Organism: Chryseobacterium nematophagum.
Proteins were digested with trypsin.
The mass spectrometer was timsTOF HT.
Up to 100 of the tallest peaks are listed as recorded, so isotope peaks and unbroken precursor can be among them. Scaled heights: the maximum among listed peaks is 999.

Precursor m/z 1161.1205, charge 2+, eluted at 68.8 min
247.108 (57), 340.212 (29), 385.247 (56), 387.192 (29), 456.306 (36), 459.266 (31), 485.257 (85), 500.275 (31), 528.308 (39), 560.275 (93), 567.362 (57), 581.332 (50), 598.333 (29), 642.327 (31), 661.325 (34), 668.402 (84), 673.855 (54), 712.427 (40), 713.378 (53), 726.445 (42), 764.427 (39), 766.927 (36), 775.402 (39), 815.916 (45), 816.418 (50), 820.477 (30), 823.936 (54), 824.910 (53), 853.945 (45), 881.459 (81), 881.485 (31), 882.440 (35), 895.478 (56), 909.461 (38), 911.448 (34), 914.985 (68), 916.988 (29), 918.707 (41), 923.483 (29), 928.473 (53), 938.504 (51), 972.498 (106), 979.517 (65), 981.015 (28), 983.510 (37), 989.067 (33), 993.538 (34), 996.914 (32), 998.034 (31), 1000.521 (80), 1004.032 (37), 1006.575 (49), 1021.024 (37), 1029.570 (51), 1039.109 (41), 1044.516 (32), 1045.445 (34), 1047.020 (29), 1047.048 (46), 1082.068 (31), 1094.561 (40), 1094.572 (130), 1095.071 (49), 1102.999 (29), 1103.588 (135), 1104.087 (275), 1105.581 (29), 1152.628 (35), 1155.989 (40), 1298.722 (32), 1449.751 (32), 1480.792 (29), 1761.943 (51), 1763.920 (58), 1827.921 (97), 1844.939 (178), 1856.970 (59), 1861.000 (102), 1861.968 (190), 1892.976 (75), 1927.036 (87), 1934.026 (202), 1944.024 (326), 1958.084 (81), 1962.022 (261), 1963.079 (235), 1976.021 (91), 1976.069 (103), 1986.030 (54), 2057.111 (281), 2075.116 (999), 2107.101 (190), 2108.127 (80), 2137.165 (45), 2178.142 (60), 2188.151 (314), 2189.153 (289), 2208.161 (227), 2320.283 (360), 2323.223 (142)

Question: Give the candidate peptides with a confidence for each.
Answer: VTIADVNQSNGVIHVVDTVLMP, very strong

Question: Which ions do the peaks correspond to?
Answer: y2 at 247.108, y4 at 459.266, y14 at 1480.792, b4 at 385.247, b5 at 500.275, b7 at 713.378, b9 at 928.473, b16^2+ at 823.936, b17 at 1761.943, b17^2+ at 881.459, b19 at 1962.022, b20 at 2075.116, b21^2+ at 1103.588, b6-H2O at 581.332, b9-NH3 at 911.448, b18-H2O at 1844.939, b18-NH3^2+ at 923.483, b19-H2O at 1944.024, b19-H2O^2+ at 972.498, b20-H2O at 2057.111, b21-H2O at 2188.151, b21-H2O^2+ at 1094.572, a19 at 1934.026, b21-H2O^2+ 13C at 1095.071, b21^2+ 13C at 1104.087, b21-H2O 13C at 2189.153

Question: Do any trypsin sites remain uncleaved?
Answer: Zero missed sites.